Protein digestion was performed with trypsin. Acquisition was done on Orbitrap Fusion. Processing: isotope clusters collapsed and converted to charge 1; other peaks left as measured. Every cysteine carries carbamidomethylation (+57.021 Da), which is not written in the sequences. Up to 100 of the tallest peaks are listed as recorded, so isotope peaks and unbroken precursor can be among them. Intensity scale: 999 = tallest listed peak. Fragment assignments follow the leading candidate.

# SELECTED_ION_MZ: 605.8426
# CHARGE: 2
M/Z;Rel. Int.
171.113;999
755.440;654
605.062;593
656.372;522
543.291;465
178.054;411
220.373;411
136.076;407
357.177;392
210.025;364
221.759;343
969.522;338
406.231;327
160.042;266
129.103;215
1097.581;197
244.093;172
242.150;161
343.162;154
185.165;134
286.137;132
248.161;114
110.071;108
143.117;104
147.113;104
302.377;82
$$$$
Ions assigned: y1 = 147.113 | y2 = 248.161 | y4 = 406.231 | y5 = 543.291 | y6 = 656.372 | y7 = 755.440 | b2 = 171.113 | b3 = 242.150 | b4 = 357.177 | y1-H2O = 129.103 | a2 = 143.117 | internal GAD = 244.093 | internal GADV = 343.162 | immonium H = 110.071
Top candidate: LGADVVIHSATK
P(correct): 99%
Molecular formula: C53H91N15O17 | Backbone bonds with an ion: 9 of 11 | Order not fixed by the main ion series: L1-G2, S9-A10